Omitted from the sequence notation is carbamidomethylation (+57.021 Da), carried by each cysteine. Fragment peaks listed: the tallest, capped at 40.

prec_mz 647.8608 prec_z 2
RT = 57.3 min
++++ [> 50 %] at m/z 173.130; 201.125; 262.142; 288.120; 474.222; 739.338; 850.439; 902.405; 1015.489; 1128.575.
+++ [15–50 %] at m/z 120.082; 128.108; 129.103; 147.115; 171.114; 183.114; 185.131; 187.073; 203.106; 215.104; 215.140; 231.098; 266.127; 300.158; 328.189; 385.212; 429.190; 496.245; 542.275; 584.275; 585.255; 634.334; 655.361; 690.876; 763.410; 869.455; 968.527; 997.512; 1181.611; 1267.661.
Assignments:
mz,ion
120.082,immonium F
129.103,y1-H2O
147.115,y1
185.131,b2
763.410,y6
850.439,y7
997.512,y8
Sequence: LALFSPYDIQK
P(correct): 0.99
Modifications: none | Chemical formula: C62H95N13O17 | Theoretical neutral mass: 1293.6969 Da | Precursor error: +7.8 ppm | Share of listed intensity explained: 16% | Cleavages seen: 5 of 10 | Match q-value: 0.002 | Observed mass: 1293.707 Da | Order taken from the database: L1-A2, P6-Q10

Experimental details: The proteins underwent trypsin digestion. Setup: Orbitrap Fusion Lumos, HCD.